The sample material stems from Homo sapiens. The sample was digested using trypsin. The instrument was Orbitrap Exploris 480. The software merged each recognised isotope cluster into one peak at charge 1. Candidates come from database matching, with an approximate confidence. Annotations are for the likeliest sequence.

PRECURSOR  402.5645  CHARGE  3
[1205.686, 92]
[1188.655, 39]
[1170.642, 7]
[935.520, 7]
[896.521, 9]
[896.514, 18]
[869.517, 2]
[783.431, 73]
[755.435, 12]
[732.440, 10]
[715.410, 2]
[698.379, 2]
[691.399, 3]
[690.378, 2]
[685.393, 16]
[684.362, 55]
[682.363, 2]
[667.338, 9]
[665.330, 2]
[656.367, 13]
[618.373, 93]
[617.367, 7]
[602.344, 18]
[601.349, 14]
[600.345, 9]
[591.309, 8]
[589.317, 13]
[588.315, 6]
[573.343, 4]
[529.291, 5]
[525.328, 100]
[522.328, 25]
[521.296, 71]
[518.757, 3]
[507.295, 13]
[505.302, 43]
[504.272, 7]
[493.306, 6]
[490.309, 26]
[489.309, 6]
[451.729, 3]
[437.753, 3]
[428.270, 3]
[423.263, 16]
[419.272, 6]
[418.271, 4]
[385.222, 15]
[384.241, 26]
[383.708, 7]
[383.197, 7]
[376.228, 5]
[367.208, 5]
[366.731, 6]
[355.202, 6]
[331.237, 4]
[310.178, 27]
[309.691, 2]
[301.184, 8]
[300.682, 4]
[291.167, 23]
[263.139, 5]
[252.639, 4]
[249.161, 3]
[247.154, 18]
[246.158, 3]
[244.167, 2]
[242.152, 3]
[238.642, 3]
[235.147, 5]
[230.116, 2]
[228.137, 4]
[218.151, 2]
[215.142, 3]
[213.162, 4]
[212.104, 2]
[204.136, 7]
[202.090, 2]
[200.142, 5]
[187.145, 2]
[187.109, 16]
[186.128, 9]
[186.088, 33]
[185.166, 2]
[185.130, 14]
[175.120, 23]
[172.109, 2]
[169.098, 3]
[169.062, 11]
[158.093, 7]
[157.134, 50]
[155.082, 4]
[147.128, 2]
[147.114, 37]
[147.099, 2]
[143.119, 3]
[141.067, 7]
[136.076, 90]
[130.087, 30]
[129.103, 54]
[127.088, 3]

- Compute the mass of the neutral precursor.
  Using (m/z − 1.00728) × 3, the mass is 1204.672 Da.

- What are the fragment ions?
  * 147.11 = y1 +K
* 310.18 = y2 +Y
* 423.26 = y3 +L
* 522.33 = y4 +V
* 685.39 = y5 +Y
* 384.24 = b3 +RLN
* 521.30 = b4 +H
* 684.36 = b5 +Y
* 783.43 = b6 +V
* 896.51 = b7 +L
* 129.10 = y1-H2O
* 130.09 = y1-NH3
* 505.30 = y4-NH3
* 127.09 = b2-NH3++
* 367.21 = b3-NH3
* 504.27 = b4-NH3
* 252.64 = b4-NH3++
* 667.34 = b5-NH3
* 383.71 = b6-NH3++
* 493.31 = a4
* 656.37 = a5
* 755.44 = a6
* 1205.69 = precursor
* 376.23 = int. YVL
* 136.08 = imm. Y

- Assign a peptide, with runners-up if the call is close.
  RLNHYVLYK (confidence 0.99)

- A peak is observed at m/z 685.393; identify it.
  mz=685.393; ion=y5; description=the last 5 residues (YVLYK), charge 1+

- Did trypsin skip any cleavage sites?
  Count: 1. Location: after R1.

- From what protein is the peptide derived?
  26S proteasome non-ATPase regulatory subunit 3 (PSMD3, O43242), residues 107 to 115.